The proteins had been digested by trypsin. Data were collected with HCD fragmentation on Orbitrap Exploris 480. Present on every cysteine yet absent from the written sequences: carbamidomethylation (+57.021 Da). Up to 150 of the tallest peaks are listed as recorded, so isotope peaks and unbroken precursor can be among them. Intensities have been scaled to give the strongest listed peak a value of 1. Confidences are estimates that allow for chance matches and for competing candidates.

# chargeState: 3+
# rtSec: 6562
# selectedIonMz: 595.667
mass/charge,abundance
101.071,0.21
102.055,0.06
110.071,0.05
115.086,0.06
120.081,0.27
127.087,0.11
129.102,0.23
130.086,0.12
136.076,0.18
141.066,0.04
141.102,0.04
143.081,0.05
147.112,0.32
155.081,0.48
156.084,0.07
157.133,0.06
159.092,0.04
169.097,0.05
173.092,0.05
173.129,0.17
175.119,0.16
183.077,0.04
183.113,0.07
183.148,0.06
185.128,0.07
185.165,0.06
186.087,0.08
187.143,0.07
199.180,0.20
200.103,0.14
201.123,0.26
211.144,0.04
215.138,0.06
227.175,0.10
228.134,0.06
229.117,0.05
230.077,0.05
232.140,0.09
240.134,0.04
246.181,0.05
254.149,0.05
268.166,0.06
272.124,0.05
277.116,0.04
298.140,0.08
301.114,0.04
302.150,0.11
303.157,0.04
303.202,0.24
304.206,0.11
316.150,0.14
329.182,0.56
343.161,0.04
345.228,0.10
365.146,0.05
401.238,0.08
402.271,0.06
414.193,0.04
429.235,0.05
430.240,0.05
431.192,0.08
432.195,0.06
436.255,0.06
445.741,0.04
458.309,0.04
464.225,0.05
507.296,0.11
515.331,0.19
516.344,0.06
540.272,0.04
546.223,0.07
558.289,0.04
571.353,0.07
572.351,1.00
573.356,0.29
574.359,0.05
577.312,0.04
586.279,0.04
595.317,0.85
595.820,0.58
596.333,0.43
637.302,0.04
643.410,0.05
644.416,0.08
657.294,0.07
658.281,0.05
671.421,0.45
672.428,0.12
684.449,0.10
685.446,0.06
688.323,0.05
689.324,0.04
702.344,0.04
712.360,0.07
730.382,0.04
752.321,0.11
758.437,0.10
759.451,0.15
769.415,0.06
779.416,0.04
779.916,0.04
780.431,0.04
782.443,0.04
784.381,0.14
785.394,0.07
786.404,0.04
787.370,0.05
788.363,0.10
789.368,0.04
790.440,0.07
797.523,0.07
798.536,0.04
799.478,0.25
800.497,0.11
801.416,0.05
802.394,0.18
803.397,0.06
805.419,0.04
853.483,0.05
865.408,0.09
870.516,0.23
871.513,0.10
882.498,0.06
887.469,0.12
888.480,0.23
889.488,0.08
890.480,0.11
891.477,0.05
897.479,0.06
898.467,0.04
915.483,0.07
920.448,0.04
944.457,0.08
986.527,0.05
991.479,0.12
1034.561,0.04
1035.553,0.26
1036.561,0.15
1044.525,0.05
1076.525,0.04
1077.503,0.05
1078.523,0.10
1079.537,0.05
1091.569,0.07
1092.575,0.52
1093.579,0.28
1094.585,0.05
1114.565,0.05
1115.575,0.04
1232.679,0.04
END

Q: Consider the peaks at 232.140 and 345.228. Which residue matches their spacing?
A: Subtraction gives 113.088, which matches the residue mass of leucine or isoleucine (L/I) (113.084).

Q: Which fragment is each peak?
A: [(175.119, "y1 +R"), (232.140, "y2 +G"), (345.228, "y3 +I"), (458.309, "y4 +I"), (515.331, "y5 +G"), (572.351, "y6 +G"), (671.421, "y7 +V"), (799.478, "y8 +Q"), (870.516, "y9 +A"), (201.123, "b2 +LS"), (316.150, "b3 +D"), (429.235, "b4 +I"), (802.394, "b8"), (915.483, "b9 +L"), (986.527, "b10 +A"), (1114.565, "b11 +Q"), (782.443, "y8-NH3"), (853.483, "y9-NH3"), (183.113, "b2-H2O"), (298.140, "b3-H2O"), (784.381, "b8-H2O"), (897.479, "b9-H2O"), (173.129, "a2"), (401.238, "a4"), (228.134, "internal GGI"), (101.071, "imm(Q)"), (573.356, "y6+i"), (574.359, "y6+2i"), (672.428, "y7+i"), (803.397, "b8+i"), (871.513, "y9+i"), (1115.575, "b11+i")]

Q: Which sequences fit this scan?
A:
#1 LSDISGQTLAQVGGIIGR (0.99)
Probably mixed in: AAEAAIANPLLDDISM[+15.9949]R (3+, m/z 596.31): b2 143.081, b3 272.124, b4 343.161, y5 637.302, b8 712.360, y6 752.321, y7 865.408